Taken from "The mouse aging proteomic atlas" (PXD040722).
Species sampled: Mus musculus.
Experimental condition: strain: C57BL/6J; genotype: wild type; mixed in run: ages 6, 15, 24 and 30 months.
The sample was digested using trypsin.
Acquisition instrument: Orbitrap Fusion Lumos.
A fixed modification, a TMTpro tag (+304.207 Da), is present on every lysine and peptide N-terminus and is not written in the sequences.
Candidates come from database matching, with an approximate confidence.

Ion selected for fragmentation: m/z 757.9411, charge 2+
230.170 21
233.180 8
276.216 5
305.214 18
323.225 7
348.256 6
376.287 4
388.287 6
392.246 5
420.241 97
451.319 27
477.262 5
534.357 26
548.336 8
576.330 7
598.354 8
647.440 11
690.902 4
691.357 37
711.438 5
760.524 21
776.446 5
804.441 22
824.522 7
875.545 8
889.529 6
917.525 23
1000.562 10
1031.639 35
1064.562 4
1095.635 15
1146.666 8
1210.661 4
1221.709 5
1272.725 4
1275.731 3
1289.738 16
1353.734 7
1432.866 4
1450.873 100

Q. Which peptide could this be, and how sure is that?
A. N[+0.9840]GVDLLM[+15.9949]K
Reliability: secure, 99%
Other possibilities: none in contention

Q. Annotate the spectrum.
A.
intact tag	305.214
a1	392.246
b1	420.241
y1	451.319
b2	477.262
y2-CH4SO	534.357
a3	548.336
b3	576.330
y2	598.354
y3-CH4SO	647.440
b4	691.357
y3	711.438
y4-CH4SO	760.524
a5	776.446
b5	804.441
y4	824.522
y5-CH4SO	875.545
a6	889.529
b6	917.525
b7-CH4SO	1000.562
y7-CH4SO	1031.639
b7	1064.562
y7	1095.635